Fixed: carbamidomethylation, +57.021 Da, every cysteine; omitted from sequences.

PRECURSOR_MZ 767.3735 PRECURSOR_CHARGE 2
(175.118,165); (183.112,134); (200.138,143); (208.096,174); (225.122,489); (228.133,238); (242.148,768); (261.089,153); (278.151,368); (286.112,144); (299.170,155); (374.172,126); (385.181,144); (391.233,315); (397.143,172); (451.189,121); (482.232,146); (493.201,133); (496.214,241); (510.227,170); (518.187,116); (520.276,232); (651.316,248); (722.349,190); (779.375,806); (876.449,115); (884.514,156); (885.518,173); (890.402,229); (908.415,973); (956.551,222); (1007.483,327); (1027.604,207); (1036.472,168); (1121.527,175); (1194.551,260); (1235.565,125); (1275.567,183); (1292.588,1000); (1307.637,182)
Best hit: LQGNNVEGAMELMK [0.99]
Modified residues: none
Formula: C63H108N18O22S2
Matched intensity: 69%
Bond coverage: 11 of 13
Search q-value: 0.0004
Residues whose order the peaks leave open: L1-Q2, M13-K14
Annotated peaks: 1292.588 [y12] | 908.415 [y8] | 779.375 [y7] | 242.148 [b2] | 225.122 [b2-NH3] | 278.151 [y2] | 1007.483 [y9] | 391.233 [y3] | 651.316 [y5] | 520.276 [y4] | 890.402 [y8-H2O] | 722.349 [y6] | 1275.567 [y12-NH3] | 1121.527 [y10] | 510.227 [b5-NH3] | 299.170 [b3] | 261.089 [int. ME] | 385.181 [int. GNNV] | 286.112 [int. GNN] | 374.172 [int. MEL] | 1235.565 [y11]

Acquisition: Cleaved with trypsin. Spectra from Q Exactive.